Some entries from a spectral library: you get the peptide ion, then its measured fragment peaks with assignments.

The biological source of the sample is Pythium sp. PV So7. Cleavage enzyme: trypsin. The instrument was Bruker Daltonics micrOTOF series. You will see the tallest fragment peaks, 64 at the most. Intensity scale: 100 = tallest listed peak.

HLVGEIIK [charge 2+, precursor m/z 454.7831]
332.209 12 b3-H2O
350.223 11 b3
371.225 9
399.230 20
407.232 11 b4
409.244 5
460.184 5
477.535 6
484.315 8 y4-H2O
487.326 7
508.288 10 a5
512.309 9
536.288 100 b5
543.663 13
621.359 31
649.370 58 b6
658.409 59 y6
771.488 35 y7
775.439 6
908.570 31
Confidence in the match: confident, 99%

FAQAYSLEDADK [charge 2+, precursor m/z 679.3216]
333.182 7 y3
347.166 27 b3
401.226 6
418.205 11 b4
433.155 6
448.204 14 y4
475.237 7
576.247 16
579.246 6
585.224 6
675.356 22
682.339 9
690.330 21 y6
777.368 63 y7
787.702 12
822.912 7
857.097 13
940.429 100 y8
950.632 38
1011.459 78 y9
1022.162 6
1023.167 22
1121.508 48 y10-H2O
1122.490 13 y10-NH3
1133.683 12
1139.529 20 y10
1150.825 14
Confidence in the match: confident, 99%